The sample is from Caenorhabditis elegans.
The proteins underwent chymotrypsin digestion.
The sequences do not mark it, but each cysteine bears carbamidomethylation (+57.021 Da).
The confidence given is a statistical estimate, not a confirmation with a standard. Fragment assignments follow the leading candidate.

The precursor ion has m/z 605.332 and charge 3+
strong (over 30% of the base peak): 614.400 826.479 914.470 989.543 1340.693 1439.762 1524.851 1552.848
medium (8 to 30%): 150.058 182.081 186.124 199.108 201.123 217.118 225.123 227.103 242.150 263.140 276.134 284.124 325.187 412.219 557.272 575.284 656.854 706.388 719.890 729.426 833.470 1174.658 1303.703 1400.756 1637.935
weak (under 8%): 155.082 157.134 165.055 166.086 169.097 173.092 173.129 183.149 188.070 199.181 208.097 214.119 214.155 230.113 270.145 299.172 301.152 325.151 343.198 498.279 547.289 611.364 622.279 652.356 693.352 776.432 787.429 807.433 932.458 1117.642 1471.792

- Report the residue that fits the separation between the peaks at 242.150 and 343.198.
  Difference 101.048, in line with threonine (T) (residue mass 101.048).

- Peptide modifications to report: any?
  None.

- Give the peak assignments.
  y6 614.400 | y7 729.426 | y8 826.479 | y9 989.543 | y10 1117.642 | y11 1174.658 | y12 1303.703 | y12++ 652.356 | y13 1400.756 | y14 1471.792 | b2 242.150 | b3 343.198 | b2-NH3 225.123 | b3-H2O 325.187 | b8-H2O 807.433 | a2 214.155 | int TAP 270.145 | int PEG 284.124 | int QTA 301.152 | int PEGK 412.219 | int PEGKY 575.284

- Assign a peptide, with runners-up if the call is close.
  LQTAPEGKYPDGIRGVL, probability 99%

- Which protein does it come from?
  Protein dif-1 (dif-1, Q27257), residues 233 to 249.

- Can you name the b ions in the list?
  b2 and b3.

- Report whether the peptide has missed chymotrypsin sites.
  Yes, 1; the enzyme did not cut after L1.

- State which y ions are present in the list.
  y6, y7, y8, y9, y10, y11, y12, y13 and y14.